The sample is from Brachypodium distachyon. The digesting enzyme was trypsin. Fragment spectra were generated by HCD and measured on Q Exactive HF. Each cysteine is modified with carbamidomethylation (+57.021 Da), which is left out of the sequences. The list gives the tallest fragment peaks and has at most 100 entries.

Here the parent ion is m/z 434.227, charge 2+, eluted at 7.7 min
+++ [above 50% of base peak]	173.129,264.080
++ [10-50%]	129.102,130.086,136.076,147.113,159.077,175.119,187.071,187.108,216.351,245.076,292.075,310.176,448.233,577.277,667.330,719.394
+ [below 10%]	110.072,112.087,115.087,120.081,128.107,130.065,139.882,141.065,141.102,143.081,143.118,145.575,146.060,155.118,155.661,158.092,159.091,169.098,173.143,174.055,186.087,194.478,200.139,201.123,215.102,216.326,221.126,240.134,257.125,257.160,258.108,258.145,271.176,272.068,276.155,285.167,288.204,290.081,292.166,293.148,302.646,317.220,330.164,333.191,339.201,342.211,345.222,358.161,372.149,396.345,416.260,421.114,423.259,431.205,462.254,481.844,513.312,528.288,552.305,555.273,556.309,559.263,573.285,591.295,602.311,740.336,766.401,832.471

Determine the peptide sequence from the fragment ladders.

Precursor: m/z 434.227; charge: 2+; neutral mass: 866.439 Da.

y series, reading in from the C-terminus, initial value water plus a proton (19.018):
y1 147.113: +128.095 = K
y2 310.176: +163.063 = Y
y3 423.259: +113.083 = L/I
y4 552.305: +129.046 = E
y5 667.330: +115.025 = D
y6 766.401: +99.071 = V
Interval from the last y ion to the full peptide (MH+): 101.05 = T

Record: peptide TVDEIYK, matched; mass 866.439 Da, calculated. The masses do not tell L from I, so that choice is not read from the ladders.

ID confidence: 0.99
Assignments:
147.113 y1
310.176 y2
423.259 y3
552.305 y4
667.330 y5
766.401 y6
201.123 b2
129.102 y1-H2O
130.086 y1-NH3
292.166 y2-H2O
293.148 y2-NH3
173.129 a2
358.161 int. DEI
136.076 Y immonium